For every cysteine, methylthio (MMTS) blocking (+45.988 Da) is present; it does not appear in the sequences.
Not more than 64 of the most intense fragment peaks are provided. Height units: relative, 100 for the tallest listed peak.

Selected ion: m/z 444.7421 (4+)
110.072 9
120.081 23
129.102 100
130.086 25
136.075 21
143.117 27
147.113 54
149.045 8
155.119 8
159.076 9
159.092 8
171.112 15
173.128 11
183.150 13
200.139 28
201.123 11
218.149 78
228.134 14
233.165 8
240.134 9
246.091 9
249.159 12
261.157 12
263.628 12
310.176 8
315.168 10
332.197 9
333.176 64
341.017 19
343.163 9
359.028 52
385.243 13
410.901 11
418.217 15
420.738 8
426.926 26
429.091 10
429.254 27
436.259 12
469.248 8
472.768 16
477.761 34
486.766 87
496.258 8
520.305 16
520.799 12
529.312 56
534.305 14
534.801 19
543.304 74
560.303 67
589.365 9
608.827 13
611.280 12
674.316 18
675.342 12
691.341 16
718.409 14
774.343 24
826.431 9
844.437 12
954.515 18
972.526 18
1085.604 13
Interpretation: KENFRPISLMNIDAK
Estimated confidence: 90%
Modified residues: none; Elemental formula: C78H130N22O23S; Calculated mass: 1774.9400 Da; Matched intensity: 58%; Observed mass: 1774.939 Da; Order not shown by the fragments: K1-S8, N11-I12
Peak assignments: 120.081 = imm(F); 129.102 = y1-H2O+; 130.086 = y1-NH3+; 147.113 = y1+; 200.139 = y2-H2O+; 201.123 = y2-NH3+; 218.149 = y2+; 228.134 = internal NI; 240.134 = b2-H2O+; 246.091 = internal MN; 315.168 = y3-H2O+; 333.176 = y3+; 343.163 = internal NID; 418.217 = internal NFR; 477.761 = b8-H2O++; 486.766 = b8++; 534.305 = b9-H2O++; 543.304 = b9++; 560.303 = y5+; 608.827 = b10++; 674.316 = y6-NH3+; 691.341 = y6+; 954.515 = b8-H2O+; 972.526 = b8+; 1085.604 = b9+

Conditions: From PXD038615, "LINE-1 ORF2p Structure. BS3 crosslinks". This one is from Homo sapiens. Recorded for this sample: material: purified full-length ORF2p protein; treatment: BS3 cross-linker. Proteolysis: trypsin. Spectra from Orbitrap Exploris 480, fragmentation method HCD.